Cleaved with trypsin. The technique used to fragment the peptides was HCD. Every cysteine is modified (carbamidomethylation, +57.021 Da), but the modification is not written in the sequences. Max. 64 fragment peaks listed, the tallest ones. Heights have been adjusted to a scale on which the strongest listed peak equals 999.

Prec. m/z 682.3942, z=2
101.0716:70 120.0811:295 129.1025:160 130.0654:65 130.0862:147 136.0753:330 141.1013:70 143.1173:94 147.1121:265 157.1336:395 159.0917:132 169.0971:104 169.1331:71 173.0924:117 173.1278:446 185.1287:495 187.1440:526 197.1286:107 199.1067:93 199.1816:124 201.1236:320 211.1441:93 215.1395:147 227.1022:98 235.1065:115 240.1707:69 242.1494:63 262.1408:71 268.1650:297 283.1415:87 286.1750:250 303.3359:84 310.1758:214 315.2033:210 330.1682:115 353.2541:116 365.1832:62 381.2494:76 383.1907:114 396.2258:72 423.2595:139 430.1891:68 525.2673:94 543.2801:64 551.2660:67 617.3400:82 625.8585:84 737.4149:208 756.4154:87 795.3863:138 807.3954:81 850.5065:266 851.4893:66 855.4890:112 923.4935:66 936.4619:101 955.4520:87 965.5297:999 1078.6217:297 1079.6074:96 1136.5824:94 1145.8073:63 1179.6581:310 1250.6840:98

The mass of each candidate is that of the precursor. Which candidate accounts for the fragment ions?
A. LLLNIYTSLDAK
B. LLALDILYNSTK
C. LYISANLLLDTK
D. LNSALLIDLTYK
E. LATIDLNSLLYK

E = LATIDLNSLLYK.

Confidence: 99%
Annotated peaks: 129.1025 = y_1-H2O, 130.0862 = y_1-NH3, 136.0753 = immonium Y, 147.1121 = y_1, 157.1336 = a_2, 173.0924 = int. AT, 173.1278 = int. SL-CO, 185.1287 = b_2, 187.1440 = int. TI-CO, 197.1286 = int. TI-H2O, 201.1236 = int. SL, 215.1395 = int. TI, 268.1650 = b_3-H2O, 286.1750 = b_3, 310.1758 = y_2, 330.1682 = int. TID, 381.2494 = b_4-H2O, 423.2595 = y_3, 617.3400 = y_11-NH3²⁺, 625.8585 = y_11²⁺, 737.4149 = y_6, 850.5065 = y_7, 965.5297 = y_8, 1078.6217 = y_9, 1179.6581 = y_10, 1250.6840 = y_11